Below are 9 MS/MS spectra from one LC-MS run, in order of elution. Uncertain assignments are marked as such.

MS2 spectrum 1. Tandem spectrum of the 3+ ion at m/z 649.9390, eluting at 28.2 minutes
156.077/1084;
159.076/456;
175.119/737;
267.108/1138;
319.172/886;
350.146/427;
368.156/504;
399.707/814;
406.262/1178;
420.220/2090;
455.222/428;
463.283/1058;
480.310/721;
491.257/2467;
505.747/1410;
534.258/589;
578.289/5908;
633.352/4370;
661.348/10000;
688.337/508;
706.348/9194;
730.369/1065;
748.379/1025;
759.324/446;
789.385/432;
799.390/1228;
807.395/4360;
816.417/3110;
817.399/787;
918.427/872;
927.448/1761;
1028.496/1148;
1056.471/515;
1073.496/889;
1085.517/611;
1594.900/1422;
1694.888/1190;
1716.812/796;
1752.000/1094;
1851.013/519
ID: (+304.21)-TGS(+79.97)ESS(+79.97)QTGASATSGR
Reliability: high
Modifications: a TMTpro tag on the N-terminus, phosphorylation on S3 and phosphorylation on S6; Error: +0.4 ppm; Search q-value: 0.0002; From protein: Eukaryotic translation initiation factor 4B (Eif4b, Q8BGD9); Residues: 420-435; Precursor neutral mass: 1946.795 Da
What each peak is:
156.077/1084 none;
159.076/456 internal TG;
175.119/737 y1;
267.108/1138 none;
319.172/886 y3;
350.146/427 none;
368.156/504 none;
399.707/814 none;
406.262/1178 b1;
420.220/2090 y4;
455.222/428 none;
463.283/1058 b2;
480.310/721 none;
491.257/2467 y5;
505.747/1410 none;
534.258/589 none;
578.289/5908 y6;
633.352/4370 none;
661.348/10000 b4-H3PO4;
688.337/508 y8-H2O;
706.348/9194 y8;
730.369/1065 none;
748.379/1025 b5-H3PO4;
759.324/446 b4;
789.385/432 y9-H2O;
799.390/1228 none;
807.395/4360 y9;
816.417/3110 none;
817.399/787 none;
918.427/872 y10-NH3;
927.448/1761 none;
1028.496/1148 none;
1056.471/515 none;
1073.496/889 none;
1085.517/611 none;
1594.900/1422 none;
1694.888/1190 none;
1716.812/796 none;
1752.000/1094 none;
1851.013/519 none

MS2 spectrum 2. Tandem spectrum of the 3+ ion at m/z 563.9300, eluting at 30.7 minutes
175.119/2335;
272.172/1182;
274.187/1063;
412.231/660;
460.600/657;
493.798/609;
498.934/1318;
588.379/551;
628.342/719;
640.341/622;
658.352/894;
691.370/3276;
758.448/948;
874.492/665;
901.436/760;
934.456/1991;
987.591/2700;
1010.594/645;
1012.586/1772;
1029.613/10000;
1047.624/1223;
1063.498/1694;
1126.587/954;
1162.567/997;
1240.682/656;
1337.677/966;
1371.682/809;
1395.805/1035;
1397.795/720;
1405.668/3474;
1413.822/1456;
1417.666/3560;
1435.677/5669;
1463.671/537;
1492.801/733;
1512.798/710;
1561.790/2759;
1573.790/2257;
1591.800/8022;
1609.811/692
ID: (+304.21)-RDDQDEVS(+79.97)SVR
Reliability: low
Other contenders: (+304.21)-RDDQDEVSS(+79.97)VR, low
Same sequence; the site is what is uncertain.
From protein: La ribonucleoprotein 1B (Larp1b, F6U5V1); Residues: 334-344; Precursor neutral mass: 1688.768 Da
What each peak is (best match):
175.119/2335 y1;
272.172/1182 none;
274.187/1063 y2;
412.231/660 none;
460.600/657 none;
493.798/609 none;
498.934/1318 none;
588.379/551 none;
628.342/719 none;
640.341/622 none;
658.352/894 y6-H3PO4;
691.370/3276 b3;
758.448/948 none;
874.492/665 none;
901.436/760 y8-H3PO4;
934.456/1991 b5;
987.591/2700 none;
1010.594/645 none;
1012.586/1772 none;
1029.613/10000 none;
1047.624/1223 none;
1063.498/1694 b6;
1126.587/954 none;
1162.567/997 b7;
1240.682/656 none;
1337.677/966 none;
1371.682/809 none;
1395.805/1035 none;
1397.795/720 none;
1405.668/3474 none;
1413.822/1456 none;
1417.666/3560 none;
1435.677/5669 none;
1463.671/537 none;
1492.801/733 none;
1512.798/710 none;
1561.790/2759 none;
1573.790/2257 none;
1591.800/8022 none;
1609.811/692 none

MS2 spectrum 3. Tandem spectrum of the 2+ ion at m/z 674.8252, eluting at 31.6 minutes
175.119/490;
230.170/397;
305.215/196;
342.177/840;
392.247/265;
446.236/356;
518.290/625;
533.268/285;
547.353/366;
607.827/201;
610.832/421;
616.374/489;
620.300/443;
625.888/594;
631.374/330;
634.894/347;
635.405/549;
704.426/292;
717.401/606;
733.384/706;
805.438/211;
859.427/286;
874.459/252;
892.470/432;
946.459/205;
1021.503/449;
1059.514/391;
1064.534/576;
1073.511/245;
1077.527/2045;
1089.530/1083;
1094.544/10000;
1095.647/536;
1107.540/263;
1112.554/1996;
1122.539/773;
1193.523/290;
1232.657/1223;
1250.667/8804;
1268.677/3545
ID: (+304.21)-SGS(+79.97)ISSSPSR
Reliability: high
Modifications: a TMTpro tag on the N-terminus and phosphorylation on S3; Error: +0.2 ppm; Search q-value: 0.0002; From protein: Delta(14)-sterol reductase LBR (Lbr, Q3U9G9); Residues: 65-74; Precursor neutral mass: 1347.636 Da
What each peak is:
175.119/490 y1;
230.170/397 none;
305.215/196 whole tag;
342.177/840 y3-NH3;
392.247/265 b1;
446.236/356 y4;
518.290/625 b3-H3PO4;
533.268/285 y5;
547.353/366 none;
607.827/201 none;
610.832/421 none;
616.374/489 none;
620.300/443 y6;
625.888/594 none;
631.374/330 b4-H3PO4;
634.894/347 none;
635.405/549 none;
704.426/292 none;
717.401/606 none;
733.384/706 y7;
805.438/211 b6-H3PO4;
859.427/286 y9-H3PO4;
874.459/252 none;
892.470/432 b7-H3PO4;
946.459/205 none;
1021.503/449 none;
1059.514/391 none;
1064.534/576 none;
1073.511/245 none;
1077.527/2045 none;
1089.530/1083 none;
1094.544/10000 none;
1095.647/536 none;
1107.540/263 none;
1112.554/1996 none;
1122.539/773 none;
1193.523/290 none;
1232.657/1223 none;
1250.667/8804 none;
1268.677/3545 none

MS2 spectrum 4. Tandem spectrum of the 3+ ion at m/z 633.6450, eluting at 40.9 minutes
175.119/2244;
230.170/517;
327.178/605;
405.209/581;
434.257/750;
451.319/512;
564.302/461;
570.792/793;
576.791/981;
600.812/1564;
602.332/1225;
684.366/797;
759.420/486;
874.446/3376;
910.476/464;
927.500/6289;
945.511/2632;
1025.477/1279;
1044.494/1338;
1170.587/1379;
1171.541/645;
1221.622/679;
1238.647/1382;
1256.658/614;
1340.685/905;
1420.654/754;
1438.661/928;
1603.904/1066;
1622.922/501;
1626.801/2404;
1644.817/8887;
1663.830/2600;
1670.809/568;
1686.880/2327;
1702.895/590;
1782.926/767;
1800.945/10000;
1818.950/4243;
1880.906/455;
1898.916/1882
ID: (+304.21)-EEPVDSRT(+79.97)PVTER
Reliability: high
Other contenders: (+304.21)-EEPVDS(+79.97)RTPVTER, very low
Same sequence; the site is what is uncertain.
Modifications: a TMTpro tag on the N-terminus and phosphorylation on T8; Error: +1.3 ppm; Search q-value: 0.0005; From protein: Methyl-CpG-binding protein 2 (Mecp2, Q9Z2D6); Residues: 470-482; Precursor neutral mass: 1897.913 Da
What each peak is (best match):
175.119/2244 y1;
230.170/517 none;
327.178/605 none;
405.209/581 y3;
434.257/750 b1;
451.319/512 none;
564.302/461 none;
570.792/793 none;
576.791/981 none;
600.812/1564 b8-H3PO4^2;
602.332/1225 none;
684.366/797 y6-H3PO4;
759.420/486 b4;
874.446/3376 b5;
910.476/464 none;
927.500/6289 y8-H3PO4;
945.511/2632 none;
1025.477/1279 y8;
1044.494/1338 none;
1170.587/1379 none;
1171.541/645 none;
1221.622/679 none;
1238.647/1382 y11-H3PO4;
1256.658/614 none;
1340.685/905 none;
1420.654/754 none;
1438.661/928 none;
1603.904/1066 none;
1622.922/501 none;
1626.801/2404 none;
1644.817/8887 none;
1663.830/2600 none;
1670.809/568 none;
1686.880/2327 none;
1702.895/590 none;
1782.926/767 none;
1800.945/10000 none;
1818.950/4243 none;
1880.906/455 none;
1898.916/1882 prec

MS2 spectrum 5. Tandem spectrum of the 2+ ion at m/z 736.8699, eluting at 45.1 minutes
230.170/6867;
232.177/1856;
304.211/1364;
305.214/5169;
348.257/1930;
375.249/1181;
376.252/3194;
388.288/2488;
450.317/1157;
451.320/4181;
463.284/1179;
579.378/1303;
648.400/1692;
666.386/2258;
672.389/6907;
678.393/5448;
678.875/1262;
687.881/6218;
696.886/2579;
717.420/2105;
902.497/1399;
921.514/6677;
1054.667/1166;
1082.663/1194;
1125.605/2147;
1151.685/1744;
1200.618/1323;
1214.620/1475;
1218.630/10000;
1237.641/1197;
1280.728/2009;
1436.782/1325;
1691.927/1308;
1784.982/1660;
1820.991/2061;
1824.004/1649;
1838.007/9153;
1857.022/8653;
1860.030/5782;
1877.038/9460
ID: (+304.21)-SMS(+79.97)SSGTK(+304.21)
Reliability: very low
Other contenders: (+304.21)-SMSS(+79.97)SGTK(+304.21), very low; (+304.21)-S(+79.97)MSSSGTK(+304.21), very low
Same sequence; the site is what is uncertain.
Precursor neutral mass: 1471.725 Da
What each peak is (best match):
230.170/6867 none;
232.177/1856 none;
304.211/1364 none;
305.214/5169 whole tag;
348.257/1930 none;
375.249/1181 none;
376.252/3194 none;
388.288/2488 none;
450.317/1157 none;
451.320/4181 y1;
463.284/1179 none;
579.378/1303 none;
648.400/1692 none;
666.386/2258 none;
672.389/6907 none;
678.393/5448 none;
678.875/1262 none;
687.881/6218 prec-H3PO4^2;
696.886/2579 none;
717.420/2105 none;
902.497/1399 none;
921.514/6677 none;
1054.667/1166 none;
1082.663/1194 none;
1125.605/2147 none;
1151.685/1744 none;
1200.618/1323 none;
1214.620/1475 none;
1218.630/10000 none;
1237.641/1197 none;
1280.728/2009 none;
1436.782/1325 none;
1691.927/1308 none;
1784.982/1660 none;
1820.991/2061 none;
1824.004/1649 none;
1838.007/9153 none;
1857.022/8653 none;
1860.030/5782 none;
1877.038/9460 none

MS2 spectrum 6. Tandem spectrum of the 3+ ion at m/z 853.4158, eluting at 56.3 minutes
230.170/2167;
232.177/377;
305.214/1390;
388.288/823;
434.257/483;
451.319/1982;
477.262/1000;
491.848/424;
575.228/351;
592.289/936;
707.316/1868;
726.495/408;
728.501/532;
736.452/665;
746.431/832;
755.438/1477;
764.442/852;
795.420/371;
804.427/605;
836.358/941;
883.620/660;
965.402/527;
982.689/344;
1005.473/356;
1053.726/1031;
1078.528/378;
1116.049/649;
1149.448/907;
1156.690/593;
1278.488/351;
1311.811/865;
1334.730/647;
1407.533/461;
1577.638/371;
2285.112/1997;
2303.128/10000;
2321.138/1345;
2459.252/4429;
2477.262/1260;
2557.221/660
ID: (+304.21)-GDDDEES(+79.97)DEEAVK(+304.21)K(+304.21)
Reliability: very high
Modifications: a TMTpro tag on the N-terminus, phosphorylation on S7, a TMTpro tag on K13 and a TMTpro tag on K14; Error: +0.1 ppm; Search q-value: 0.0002; From protein: U4/U6 small nuclear ribonucleoprotein Prp3 (Prpf3, Q922U1); Residues: 613-626; Precursor neutral mass: 2557.226 Da
What each peak is:
230.170/2167 none;
232.177/377 none;
305.214/1390 whole tag;
388.288/823 none;
434.257/483 none;
451.319/1982 y1;
477.262/1000 b2;
491.848/424 y3^2;
575.228/351 none;
592.289/936 b3;
707.316/1868 b4;
726.495/408 none;
728.501/532 none;
736.452/665 none;
746.431/832 none;
755.438/1477 none;
764.442/852 none;
795.420/371 none;
804.427/605 none;
836.358/941 b5;
883.620/660 y2;
965.402/527 b6;
982.689/344 y3;
1005.473/356 b13-H3PO4^2;
1053.726/1031 y4;
1078.528/378 none;
1116.049/649 none;
1149.448/907 b8-H3PO4;
1156.690/593 none;
1278.488/351 b9-H3PO4;
1311.811/865 y6;
1334.730/647 none;
1407.533/461 b10-H3PO4;
1577.638/371 b12-H3PO4;
2285.112/1997 none;
2303.128/10000 none;
2321.138/1345 none;
2459.252/4429 none;
2477.262/1260 none;
2557.221/660 none

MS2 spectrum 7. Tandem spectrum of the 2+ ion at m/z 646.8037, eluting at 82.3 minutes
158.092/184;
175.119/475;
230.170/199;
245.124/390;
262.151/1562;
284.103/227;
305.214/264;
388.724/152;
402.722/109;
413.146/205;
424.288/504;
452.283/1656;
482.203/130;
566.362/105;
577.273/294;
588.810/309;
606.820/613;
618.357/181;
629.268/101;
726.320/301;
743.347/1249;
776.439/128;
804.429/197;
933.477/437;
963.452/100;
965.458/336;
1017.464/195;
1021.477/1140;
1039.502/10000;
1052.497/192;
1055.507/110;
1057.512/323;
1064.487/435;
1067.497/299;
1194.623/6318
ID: (+304.21)-FPS(+79.97)WESR
Reliability: very high
Modifications: a TMTpro tag on the N-terminus and phosphorylation on S3; Error: +0.4 ppm; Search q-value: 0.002; Precursor neutral mass: 1291.593 Da
What each peak is:
158.092/184 y1-NH3;
175.119/475 y1;
230.170/199 none;
245.124/390 y2-NH3;
262.151/1562 y2;
284.103/227 none;
305.214/264 whole tag;
388.724/152 none;
402.722/109 none;
413.146/205 none;
424.288/504 a1;
452.283/1656 b1;
482.203/130 none;
566.362/105 none;
577.273/294 y4;
588.810/309 none;
606.820/613 none;
618.357/181 b3-H3PO4;
629.268/101 none;
726.320/301 none;
743.347/1249 y6-H3PO4;
776.439/128 none;
804.429/197 b4-H3PO4;
933.477/437 b5-H3PO4;
963.452/100 none;
965.458/336 none;
1017.464/195 none;
1021.477/1140 none;
1039.502/10000 none;
1052.497/192 none;
1055.507/110 none;
1057.512/323 none;
1064.487/435 none;
1067.497/299 none;
1194.623/6318 none

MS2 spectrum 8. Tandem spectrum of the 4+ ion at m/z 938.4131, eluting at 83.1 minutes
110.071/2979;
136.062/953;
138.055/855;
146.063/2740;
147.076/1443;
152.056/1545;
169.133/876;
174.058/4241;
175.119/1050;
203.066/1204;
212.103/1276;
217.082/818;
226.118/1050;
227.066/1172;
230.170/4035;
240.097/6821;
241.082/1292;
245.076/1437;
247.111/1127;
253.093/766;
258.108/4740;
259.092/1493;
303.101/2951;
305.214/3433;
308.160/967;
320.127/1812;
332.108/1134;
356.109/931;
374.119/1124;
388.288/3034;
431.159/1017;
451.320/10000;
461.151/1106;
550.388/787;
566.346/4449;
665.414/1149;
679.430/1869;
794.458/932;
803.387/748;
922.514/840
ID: (+42.01)-MEQLS(+79.97)DEEIDHGAEEDSDK(+304.21)EDQDLDK(+304.21)
Reliability: low
Other contenders: (+42.01)-MEQLSDEEIDHGAEEDS(+79.97)DK(+304.21)EDQDLDK(+304.21), very low
Same sequence; the site is what is uncertain.
From protein: Ras association (RalGDS/AF-6) and pleckstrin homology domains 1 (Raph1, F2Z3U3); Residues: 1-26; Precursor neutral mass: 3749.623 Da
What each peak is (best match):
110.071/2979 imm. H;
136.062/953 none;
138.055/855 none;
146.063/2740 a1;
147.076/1443 none;
152.056/1545 none;
169.133/876 none;
174.058/4241 b1;
175.119/1050 none;
203.066/1204 none;
212.103/1276 none;
217.082/818 none;
226.118/1050 none;
227.066/1172 none;
230.170/4035 none;
240.097/6821 internal GAE-H2O;
241.082/1292 none;
245.076/1437 none;
247.111/1127 none;
253.093/766 none;
258.108/4740 internal GAE;
259.092/1493 none;
303.101/2951 b2;
305.214/3433 whole tag;
308.160/967 none;
320.127/1812 none;
332.108/1134 internal EDS;
356.109/931 internal DEE-H2O;
374.119/1124 internal DEE;
388.288/3034 none;
431.159/1017 b3;
451.320/10000 y1;
461.151/1106 internal EEDS;
550.388/787 none;
566.346/4449 y2;
665.414/1149 none;
679.430/1869 y3;
794.458/932 y4;
803.387/748 none;
922.514/840 y5

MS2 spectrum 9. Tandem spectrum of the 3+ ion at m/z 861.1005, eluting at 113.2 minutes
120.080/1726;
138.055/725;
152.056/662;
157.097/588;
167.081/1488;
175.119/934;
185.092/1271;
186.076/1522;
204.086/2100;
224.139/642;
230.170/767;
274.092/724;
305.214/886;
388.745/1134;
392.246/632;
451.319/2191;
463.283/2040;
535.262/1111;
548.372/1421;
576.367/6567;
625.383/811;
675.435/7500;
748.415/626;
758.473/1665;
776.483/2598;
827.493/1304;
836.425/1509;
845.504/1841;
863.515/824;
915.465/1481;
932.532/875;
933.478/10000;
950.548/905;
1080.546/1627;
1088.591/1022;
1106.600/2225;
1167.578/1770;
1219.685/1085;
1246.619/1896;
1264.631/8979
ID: (+304.21)-SALVTSSSS(+79.97)LPSFPSTLSWSR
Reliability: low
Other contenders: (+304.21)-SALVTSSS(+79.97)SLPSFPSTLSWSR, low
Same sequence; the site is what is uncertain.
From protein: ARF GTPase-activating protein GIT2 (Git2, Q9JLQ2); Residues: 500-520; Precursor neutral mass: 2580.280 Da
What each peak is (best match):
120.080/1726 imm. F;
138.055/725 none;
152.056/662 none;
157.097/588 internal PS-CO;
167.081/1488 internal PS-H2O;
175.119/934 y1;
185.092/1271 internal PS;
186.076/1522 none;
204.086/2100 none;
224.139/642 none;
230.170/767 none;
274.092/724 none;
305.214/886 whole tag;
388.745/1134 none;
392.246/632 b1;
451.319/2191 none;
463.283/2040 b2;
535.262/1111 y4;
548.372/1421 a3;
576.367/6567 b3;
625.383/811 none;
675.435/7500 b4;
748.415/626 none;
758.473/1665 b5-H2O;
776.483/2598 b5;
827.493/1304 none;
836.425/1509 y7;
845.504/1841 b6-H2O;
863.515/824 b6;
915.465/1481 y8-H2O;
932.532/875 b7-H2O;
933.478/10000 y8;
950.548/905 b7;
1080.546/1627 y9;
1088.591/1022 none;
1106.600/2225 b9-H3PO4;
1167.578/1770 y10;
1219.685/1085 b10-H3PO4;
1246.619/1896 y11-H2O;
1264.631/8979 y11

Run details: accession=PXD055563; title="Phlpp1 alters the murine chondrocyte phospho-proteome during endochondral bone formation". Taxon: Mus musculus. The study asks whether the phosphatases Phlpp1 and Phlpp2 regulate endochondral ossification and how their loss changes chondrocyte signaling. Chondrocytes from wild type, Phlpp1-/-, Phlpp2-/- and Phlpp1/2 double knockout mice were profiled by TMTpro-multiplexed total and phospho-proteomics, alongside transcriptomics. Experimental condition: material: chondrocytes; extract: phosphopeptide enriched (Fe-NTA); fraction: 10. Proteins were subjected to digestion with trypsin. Instrument | Orbitrap Fusion Lumos.